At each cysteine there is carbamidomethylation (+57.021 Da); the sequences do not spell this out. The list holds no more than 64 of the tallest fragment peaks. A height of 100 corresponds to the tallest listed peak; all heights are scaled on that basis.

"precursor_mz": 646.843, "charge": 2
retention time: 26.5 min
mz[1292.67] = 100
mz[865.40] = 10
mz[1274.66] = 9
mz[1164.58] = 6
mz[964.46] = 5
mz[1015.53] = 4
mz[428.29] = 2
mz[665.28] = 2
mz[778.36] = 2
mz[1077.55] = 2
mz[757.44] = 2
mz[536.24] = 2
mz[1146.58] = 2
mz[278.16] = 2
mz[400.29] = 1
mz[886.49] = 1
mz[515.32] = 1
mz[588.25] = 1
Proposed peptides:
1. KSLVSLEEEMK (50%)
2. KSLVSIEEEMK (50%)
These differ only by I and L, which have the same mass.
Peak identities (top candidate):
mz[1292.67] = 100 prec
mz[865.40] = 10 y7
mz[1274.66] = 9 unknown
mz[1164.58] = 6 y10
mz[964.46] = 5 y8
mz[1015.53] = 4 b9
mz[428.29] = 2 b4
mz[665.28] = 2 y5
mz[778.36] = 2 y6
mz[1077.55] = 2 y9
mz[757.44] = 2 b7
mz[536.24] = 2 y4
mz[1146.58] = 2 b10
mz[278.16] = 2 y2
mz[400.29] = 1 a4
mz[886.49] = 1 b8
mz[515.32] = 1 b5
mz[588.25] = 1 unknown

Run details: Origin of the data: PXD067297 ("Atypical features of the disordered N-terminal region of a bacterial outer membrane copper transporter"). Taxonomy: Caulobacter vibrioides NA1000. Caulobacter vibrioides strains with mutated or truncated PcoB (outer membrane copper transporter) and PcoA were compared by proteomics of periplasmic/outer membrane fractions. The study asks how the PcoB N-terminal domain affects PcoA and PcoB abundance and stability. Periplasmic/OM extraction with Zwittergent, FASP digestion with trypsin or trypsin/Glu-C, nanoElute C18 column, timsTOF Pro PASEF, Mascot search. Experimental condition: strain: NA1000; medium: PYE. The digest was prepared with trypsin. Acquisition instrument: timsTOF Pro.